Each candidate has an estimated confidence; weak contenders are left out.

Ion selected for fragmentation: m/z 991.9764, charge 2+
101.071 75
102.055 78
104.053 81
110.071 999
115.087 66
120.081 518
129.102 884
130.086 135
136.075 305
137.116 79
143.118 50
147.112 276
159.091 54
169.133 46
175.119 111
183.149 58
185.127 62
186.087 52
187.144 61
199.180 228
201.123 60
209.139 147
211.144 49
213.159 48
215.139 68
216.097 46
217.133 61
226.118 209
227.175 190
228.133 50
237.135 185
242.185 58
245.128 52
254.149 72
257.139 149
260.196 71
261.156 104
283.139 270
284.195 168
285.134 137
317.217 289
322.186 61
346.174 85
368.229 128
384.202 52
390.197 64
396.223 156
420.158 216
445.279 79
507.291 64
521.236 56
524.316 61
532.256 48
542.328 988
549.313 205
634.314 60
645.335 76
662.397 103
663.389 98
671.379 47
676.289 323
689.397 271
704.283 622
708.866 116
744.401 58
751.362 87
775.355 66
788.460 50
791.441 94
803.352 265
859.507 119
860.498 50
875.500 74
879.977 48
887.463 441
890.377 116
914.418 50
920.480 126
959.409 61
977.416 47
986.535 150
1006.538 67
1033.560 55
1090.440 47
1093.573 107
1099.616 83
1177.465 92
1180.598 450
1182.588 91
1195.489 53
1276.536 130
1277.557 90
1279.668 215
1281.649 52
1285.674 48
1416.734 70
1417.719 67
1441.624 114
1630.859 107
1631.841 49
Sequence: C[+39.9949]YLFHVSSMSVFPQGLK [fairly high, 90%]
Mods: cyclised carbamidomethylation on C1
Error: -2.4 ppm
Matched intensity: 68%
Bonds covered: 15 of 16
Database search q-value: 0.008
Precursor neutral mass: 1981.938 Da
Order not shown by the fragments: Y2-L3
Explained peaks:
immonium Q: 101.07
immonium M: 104.05
immonium H: 110.07
immonium F: 120.08
y1-H2O: 129.10
y1-NH3: 130.09
immonium Y: 136.08
y1: 147.11
int(QG): 186.09
int(HV-CO): 209.14
int(FP-CO): 217.13
int(PQ): 226.12
int(HV): 237.14
y2-H2O: 242.19
int(FP): 245.13
int(FH-CO): 257.14
y2: 260.20
int(PQG): 283.14
int(FH): 285.13
y3: 317.22
int(FHV): 384.20
int(PQGL): 396.22
b3: 420.16
y4: 445.28
y5: 542.33
a5: 676.29
y6: 689.40
b5: 704.28
y13(2+): 708.87
a6: 775.36
y7: 788.46
b6: 803.35
y8: 875.50
b7: 890.38
y16(2+): 920.48
b8-H2O: 959.41
b8: 977.42
y9: 1006.54
b9-H2O: 1090.44
y10: 1093.57
b10-H2O: 1177.47
y11: 1180.60
b10: 1195.49
b11-H2O: 1276.54
y12: 1279.67
y13: 1416.73
b12: 1441.62

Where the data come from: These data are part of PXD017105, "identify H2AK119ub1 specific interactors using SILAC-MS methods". Sample origin: Homo sapiens. Recorded for this sample: strain: HEK293T; material: nuclear extract pull-down; extract: mononucleosome pull-down, in-gel digest; bait: H2AK119ub1 mononucleosome and unmodified H2A mononucleosome mixed. Digestion was done with trypsin. MS instrument: Q Exactive | fragmentation: HCD.